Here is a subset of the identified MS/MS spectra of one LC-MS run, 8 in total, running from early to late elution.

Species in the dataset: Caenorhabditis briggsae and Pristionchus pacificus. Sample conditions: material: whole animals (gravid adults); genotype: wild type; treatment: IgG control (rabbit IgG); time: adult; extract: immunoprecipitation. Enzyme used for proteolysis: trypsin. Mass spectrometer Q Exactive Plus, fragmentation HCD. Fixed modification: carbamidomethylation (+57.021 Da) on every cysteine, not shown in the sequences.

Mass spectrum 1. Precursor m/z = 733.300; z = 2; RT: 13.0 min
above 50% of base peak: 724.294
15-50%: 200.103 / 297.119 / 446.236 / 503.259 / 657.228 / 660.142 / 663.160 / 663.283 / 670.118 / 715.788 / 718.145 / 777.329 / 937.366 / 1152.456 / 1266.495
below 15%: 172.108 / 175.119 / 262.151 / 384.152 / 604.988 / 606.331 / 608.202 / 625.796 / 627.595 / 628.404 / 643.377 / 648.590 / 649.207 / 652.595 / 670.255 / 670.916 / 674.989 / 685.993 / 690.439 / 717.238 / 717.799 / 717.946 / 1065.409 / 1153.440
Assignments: {"y1": 175.119, "y2": 262.151, "y4": 446.236, "y5": 503.259, "y6": 663.283, "y7": 777.329, "y8": 937.366, "y9": 1065.409, "y10": 1152.456, "y11": 1266.495, "b2": 200.103, "b3-NH3": 297.119, "b4-NH3": 384.152, "a2": 172.108, "p-H2O++": 724.294}
Plausible peptides:
* QANSQCNCGPSSR [high]
Modifications: only the fixed ones
Residues whose order the peaks leave open: Q1-A2, P10-S11

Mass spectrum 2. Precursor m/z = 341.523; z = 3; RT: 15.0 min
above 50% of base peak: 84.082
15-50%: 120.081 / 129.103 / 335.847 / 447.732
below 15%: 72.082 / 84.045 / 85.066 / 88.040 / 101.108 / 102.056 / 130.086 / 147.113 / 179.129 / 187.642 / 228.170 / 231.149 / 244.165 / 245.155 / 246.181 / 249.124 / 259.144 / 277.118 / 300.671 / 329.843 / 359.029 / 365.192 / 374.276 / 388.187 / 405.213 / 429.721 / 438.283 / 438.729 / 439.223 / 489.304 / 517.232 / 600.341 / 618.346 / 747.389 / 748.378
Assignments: {"y1": 147.113, "y2": 246.181, "y3": 374.276, "y3++": 187.642, "y4": 489.304, "y4++": 245.155, "y5": 618.346, "y6": 747.389, "y7++": 447.732, "b3": 405.213, "b7++": 438.729, "y1-H2O": 129.103, "y1-NH3": 130.086, "y2-H2O": 228.170, "y3-NH3++": 179.129, "y5-H2O": 600.341, "y5-H2O++": 300.671, "y6-H2O++": 365.192, "y7-NH3++": 439.223, "b2-NH3": 259.144, "b3-NH3": 388.187, "b4-NH3": 517.232, "b7-H2O++": 429.721, "a1": 101.108, "p-NH3+++": 335.847, "internal-FE-CO": 249.124, "internal-FE": 277.118, "imm V": 72.082, "imm E-H2O": 84.045, "imm K-NH3": 84.082, "imm D": 88.040, "imm E": 102.056, "imm F": 120.081}
Plausible peptides:
* KFEEDKVK [high]
Modifications: none
Residues whose order the peaks leave open: none

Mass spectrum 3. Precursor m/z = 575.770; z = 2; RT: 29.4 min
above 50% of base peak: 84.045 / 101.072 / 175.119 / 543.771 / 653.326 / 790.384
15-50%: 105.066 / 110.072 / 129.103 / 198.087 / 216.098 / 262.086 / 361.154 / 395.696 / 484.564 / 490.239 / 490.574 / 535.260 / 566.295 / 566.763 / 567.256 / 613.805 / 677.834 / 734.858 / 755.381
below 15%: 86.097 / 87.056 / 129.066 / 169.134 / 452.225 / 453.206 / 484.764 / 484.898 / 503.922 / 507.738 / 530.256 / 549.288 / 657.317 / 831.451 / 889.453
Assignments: {"y1": 175.119, "y3": 453.206, "y4": 566.295, "y5": 653.326, "y6": 790.384, "y6++": 395.696, "y7": 889.453, "b2": 262.086, "b3": 361.154, "b2-CH4SO": 198.087, "p-CH4SO++": 543.771, "p-H2O++": 566.763, "p-NH3++": 567.256, "imm L/I": 86.097, "imm N": 87.056, "imm H": 110.072}
Plausible peptides:
* M(ox)NVHSIYDR [high]
Modifications: oxidation on M1
Residues whose order the peaks leave open: M1-N2, Y7-D8

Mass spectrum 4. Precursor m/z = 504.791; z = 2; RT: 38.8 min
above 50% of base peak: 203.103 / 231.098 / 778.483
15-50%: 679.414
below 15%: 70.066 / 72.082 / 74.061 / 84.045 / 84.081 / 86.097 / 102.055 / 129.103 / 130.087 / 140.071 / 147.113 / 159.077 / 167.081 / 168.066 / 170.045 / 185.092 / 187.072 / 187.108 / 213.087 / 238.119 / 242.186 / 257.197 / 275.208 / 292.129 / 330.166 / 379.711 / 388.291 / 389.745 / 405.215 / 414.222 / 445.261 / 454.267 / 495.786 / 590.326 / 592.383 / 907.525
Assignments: {"y1": 147.113, "y2": 275.208, "y3": 388.291, "y5": 592.383, "y6": 679.414, "y7": 778.483, "y7++": 389.745, "y8": 907.525, "y8++": 454.267, "b2": 231.098, "b3": 330.166, "y1-H2O": 129.103, "y1-NH3": 130.087, "y2-H2O": 257.197, "y8-H2O++": 445.261, "b2-H2O": 213.087, "a1": 74.061, "a2": 203.103, "p-H2O++": 495.786, "internal-VS": 187.108, "internal-IK": 242.186, "internal-SGF": 292.129, "internal-SGFI": 405.215, "imm V": 72.082, "imm E-H2O": 84.045, "imm K-NH3": 84.081, "imm L/I": 86.097, "imm E": 102.055}
Plausible peptides:
* TEVSGFIKK [high]
Modifications: none
Residues whose order the peaks leave open: G5-F6

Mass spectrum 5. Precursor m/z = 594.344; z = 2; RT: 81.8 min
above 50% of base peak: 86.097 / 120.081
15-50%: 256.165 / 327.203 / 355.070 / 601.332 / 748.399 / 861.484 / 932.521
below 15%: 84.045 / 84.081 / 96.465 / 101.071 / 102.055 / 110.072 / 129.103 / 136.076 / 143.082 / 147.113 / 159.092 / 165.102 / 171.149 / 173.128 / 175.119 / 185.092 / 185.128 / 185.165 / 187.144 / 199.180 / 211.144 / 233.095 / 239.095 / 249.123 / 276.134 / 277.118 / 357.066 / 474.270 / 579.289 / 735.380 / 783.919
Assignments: {"y1": 175.119, "y5": 601.332, "y6": 748.399, "y7": 861.484, "y8": 932.521, "b2": 143.082, "b3": 256.165, "b4": 327.203, "internal-AI": 185.128, "imm E-H2O": 84.045, "imm L/I": 86.097, "imm E": 102.055, "imm F": 120.081}
Plausible peptides:
* AAIALFPTVER [high]
Modifications: none
Residues whose order the peaks leave open: P7-E10

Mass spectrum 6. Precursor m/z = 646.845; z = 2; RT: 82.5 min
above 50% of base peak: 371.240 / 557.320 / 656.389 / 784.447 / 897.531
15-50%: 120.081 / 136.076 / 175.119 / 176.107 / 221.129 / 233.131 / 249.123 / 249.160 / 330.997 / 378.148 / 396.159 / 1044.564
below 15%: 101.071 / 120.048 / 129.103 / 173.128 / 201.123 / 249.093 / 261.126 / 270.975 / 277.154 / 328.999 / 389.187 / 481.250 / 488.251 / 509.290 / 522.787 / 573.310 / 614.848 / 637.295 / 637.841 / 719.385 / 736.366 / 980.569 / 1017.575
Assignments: {"y1": 175.119, "y3": 371.240, "y4": 557.320, "y5": 656.389, "y6": 784.447, "y7": 897.531, "y8": 1044.564, "y8++": 522.787, "y9++": 573.310, "b2": 249.123, "b3": 396.159, "b5": 637.295, "b6": 736.366, "y8-CH4SO": 980.569, "b3-H2O": 378.148, "a2": 221.129, "p-CH4SO++": 614.848, "p-H2O++": 637.841, "internal-M(ox)L-CO": 233.131, "internal-TM(ox)": 249.093, "internal-M(ox)L": 261.126, "internal-M(ox)LQ": 389.187, "internal-M(ox)LQV": 488.251, "imm Q": 101.071, "imm F": 120.081}
Plausible peptides:
* FTM(ox)LQVWPVR [high]
Modifications: oxidation on M3
Residues whose order the peaks leave open: P8-V9

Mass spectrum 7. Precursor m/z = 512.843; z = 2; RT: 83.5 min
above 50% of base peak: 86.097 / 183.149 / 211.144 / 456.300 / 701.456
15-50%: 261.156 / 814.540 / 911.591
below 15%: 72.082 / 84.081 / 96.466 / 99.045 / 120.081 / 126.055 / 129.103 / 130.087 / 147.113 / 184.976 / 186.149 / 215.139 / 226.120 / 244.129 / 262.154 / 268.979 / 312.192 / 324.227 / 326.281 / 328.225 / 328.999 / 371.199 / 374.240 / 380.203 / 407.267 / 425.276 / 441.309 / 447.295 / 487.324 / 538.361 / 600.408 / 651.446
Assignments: {"y1": 147.113, "y2": 261.156, "y3": 374.240, "y4": 487.324, "y5": 600.408, "y6": 701.456, "y7": 814.540, "y8": 911.591, "y8++": 456.300, "b2": 211.144, "b3": 324.227, "b4": 425.276, "b5": 538.361, "b6": 651.446, "y1-H2O": 129.103, "y1-NH3": 130.087, "y2-NH3": 244.129, "y8-H2O++": 447.295, "b4-H2O": 407.267, "a2": 183.149, "internal-IT": 215.139, "internal-PIT": 312.192, "internal-ITL": 328.225, "internal-ITLL": 441.309, "imm K-NH3": 84.081, "imm L/I": 86.097}
Plausible peptides:
* LPITLLINK [high]
Modifications: none
Residues whose order the peaks leave open: none

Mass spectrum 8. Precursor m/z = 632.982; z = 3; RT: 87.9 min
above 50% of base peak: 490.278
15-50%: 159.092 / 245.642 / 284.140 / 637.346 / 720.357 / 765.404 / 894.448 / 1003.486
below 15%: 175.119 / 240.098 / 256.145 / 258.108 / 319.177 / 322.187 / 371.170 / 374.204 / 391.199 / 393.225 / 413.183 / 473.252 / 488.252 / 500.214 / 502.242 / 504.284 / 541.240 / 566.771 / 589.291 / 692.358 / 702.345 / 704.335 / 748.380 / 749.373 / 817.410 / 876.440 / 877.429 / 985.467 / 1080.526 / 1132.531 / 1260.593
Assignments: {"y1": 175.119, "y2": 322.187, "y3": 393.225, "y4": 490.278, "y4++": 245.642, "y5": 637.346, "y5++": 319.177, "y6": 765.404, "y7": 894.448, "y8": 1080.526, "y9++": 589.291, "b3": 391.199, "b4": 504.284, "b6": 720.357, "b7": 817.410, "b8": 1003.486, "b9": 1132.531, "b9++": 566.771, "b10": 1260.593, "b11++": 704.335, "y4-NH3": 473.252, "y6-NH3": 748.380, "y7-H2O": 876.440, "y7-NH3": 877.429, "b6-H2O": 702.345, "a6": 692.358, "internal-EQ-H2O": 240.098, "internal-PW-CO": 256.145, "internal-EQ": 258.108, "internal-PW": 284.140, "internal-SPW": 371.170, "internal-PWE": 413.183, "internal-ESPW": 500.214, "internal-PWEQ": 541.240, "imm W": 159.092}
Plausible peptides:
* KFDLESPWEQFPAFR [high]
Modifications: none
Residues whose order the peaks leave open: K1-D3, E5-S6